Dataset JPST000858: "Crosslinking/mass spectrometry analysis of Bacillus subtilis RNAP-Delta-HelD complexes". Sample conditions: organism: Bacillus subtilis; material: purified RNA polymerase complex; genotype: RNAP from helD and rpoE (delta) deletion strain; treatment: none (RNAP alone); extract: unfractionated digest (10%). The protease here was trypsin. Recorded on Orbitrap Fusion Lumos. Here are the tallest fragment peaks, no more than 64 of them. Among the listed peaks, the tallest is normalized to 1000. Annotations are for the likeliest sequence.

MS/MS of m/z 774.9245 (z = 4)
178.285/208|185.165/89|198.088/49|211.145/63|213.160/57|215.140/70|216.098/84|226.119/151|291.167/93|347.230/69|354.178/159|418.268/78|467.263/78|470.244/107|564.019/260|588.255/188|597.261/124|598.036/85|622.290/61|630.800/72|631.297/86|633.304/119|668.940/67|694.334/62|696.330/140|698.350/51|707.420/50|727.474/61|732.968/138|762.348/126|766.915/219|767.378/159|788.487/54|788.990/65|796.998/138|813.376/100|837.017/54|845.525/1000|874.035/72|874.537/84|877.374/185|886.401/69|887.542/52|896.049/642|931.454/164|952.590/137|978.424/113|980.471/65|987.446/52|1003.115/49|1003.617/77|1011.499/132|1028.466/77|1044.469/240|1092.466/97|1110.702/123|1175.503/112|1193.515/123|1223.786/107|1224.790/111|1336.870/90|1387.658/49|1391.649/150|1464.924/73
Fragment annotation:
347.230	y(3) +SIK
418.268	y(4) +A
727.474	y(7) +PVI
1110.702	y(10) +NIR
1223.786	y(11) +I
1336.870	y(12) +L
668.940	y(12)^2
1464.924	y(13) +Q
732.968	y(13)^2
796.998	y(14)^2 +Q
845.525	y(15)^2 +P
564.019	y(15)^3
896.049	y(16)^2 +T
952.590	y(17)^2 +I
707.420	y(19)^3 +ES
633.304	b(5)
1193.515	b(10)
597.261	b(10)^2
788.487	y(14)-17^2
837.017	y(15)-17^2
887.542	y(16)-17^2
1175.503	b(10)-18
588.255	b(10)-18^2
185.165	int VI-28
213.160	int VI
215.140	int IT
226.119	int PQ
354.178	int PQQ
467.263	int PQQL
788.990	y(14)-17^2+i
1224.790	y(11)+i
Potential peptides:
  ERM(ox)SIQDTESITPQQLINIRPVIASIK: 0.99
Modified residues: oxidation on M3
Formula: C133H230N38O44S
Matched intensity: 57%
Observed mass: 3095.669 Da